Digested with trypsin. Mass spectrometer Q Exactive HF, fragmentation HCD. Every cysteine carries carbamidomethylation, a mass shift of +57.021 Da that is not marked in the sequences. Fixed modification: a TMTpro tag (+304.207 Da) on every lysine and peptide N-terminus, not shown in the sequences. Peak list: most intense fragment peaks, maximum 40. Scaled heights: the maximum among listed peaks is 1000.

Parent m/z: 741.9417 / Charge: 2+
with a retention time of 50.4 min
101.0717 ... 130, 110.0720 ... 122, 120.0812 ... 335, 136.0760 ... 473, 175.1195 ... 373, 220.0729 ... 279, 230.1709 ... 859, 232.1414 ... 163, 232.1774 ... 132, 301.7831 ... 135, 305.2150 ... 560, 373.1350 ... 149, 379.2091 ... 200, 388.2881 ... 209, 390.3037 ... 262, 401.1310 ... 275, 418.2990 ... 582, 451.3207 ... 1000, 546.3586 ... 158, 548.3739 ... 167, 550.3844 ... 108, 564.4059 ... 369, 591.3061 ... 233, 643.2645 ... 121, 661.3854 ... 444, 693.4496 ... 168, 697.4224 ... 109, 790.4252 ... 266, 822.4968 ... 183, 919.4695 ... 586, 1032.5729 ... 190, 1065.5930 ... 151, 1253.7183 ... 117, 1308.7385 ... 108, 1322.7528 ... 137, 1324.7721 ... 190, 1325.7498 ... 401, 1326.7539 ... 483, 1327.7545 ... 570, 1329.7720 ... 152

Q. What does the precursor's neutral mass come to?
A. 1481.869 Da, where the mass equals 2 times (m/z − 1.00728).

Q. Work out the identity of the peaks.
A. y1 (451.3207); y2 (564.4059); y3 (693.4496); y4 (822.4968); b1 (418.2990); b2 (546.3586); b3 (661.3854); b4 (790.4252); b5 (919.4695); a1 (390.3037); QDE internal (373.1350); immonium Q (101.0717); cleaved tag (305.2150)

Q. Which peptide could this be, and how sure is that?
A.
  LQDEEIK - probable

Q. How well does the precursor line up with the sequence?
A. Taking 741.9366 as the calculated m/z, the error equals +6.9 ppm.

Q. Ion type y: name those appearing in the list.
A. y1, y2, y3 and y4.

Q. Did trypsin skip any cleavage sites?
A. Zero.

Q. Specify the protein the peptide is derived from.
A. Cytochrome c6, chloroplastic (PETJ, Q93VA3), residues 149 to 155; number of other genes with the same peptide: 4.